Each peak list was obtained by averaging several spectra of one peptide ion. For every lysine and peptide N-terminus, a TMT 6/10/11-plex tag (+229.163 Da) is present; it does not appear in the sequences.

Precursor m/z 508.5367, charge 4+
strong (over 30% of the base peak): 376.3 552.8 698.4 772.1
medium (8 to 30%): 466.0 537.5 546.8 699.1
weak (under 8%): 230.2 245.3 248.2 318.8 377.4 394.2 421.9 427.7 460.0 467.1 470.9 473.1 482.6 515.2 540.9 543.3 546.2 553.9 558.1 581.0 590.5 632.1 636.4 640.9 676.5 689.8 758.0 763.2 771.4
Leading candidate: MHANHFLVTDFLK
Estimated confidence: 0.99
Modifications: only the fixed ones; Cleavages seen: 6 of 12
Matched peaks:
772.1	b11^2
376.3	y1
698.4	b10^2
552.8	b12^3
466.0	b10^3
546.8	b12-18^3
590.5	b8^2
377.4	y1 isotope
640.9	b9^2
540.9	b7^2
318.8	y3^2
245.3	y2^2
636.4	y3

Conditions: Sampled organism(s): Zea mays. Fragmented using CID. MS2 resolution: low (0.5 m/z tolerance).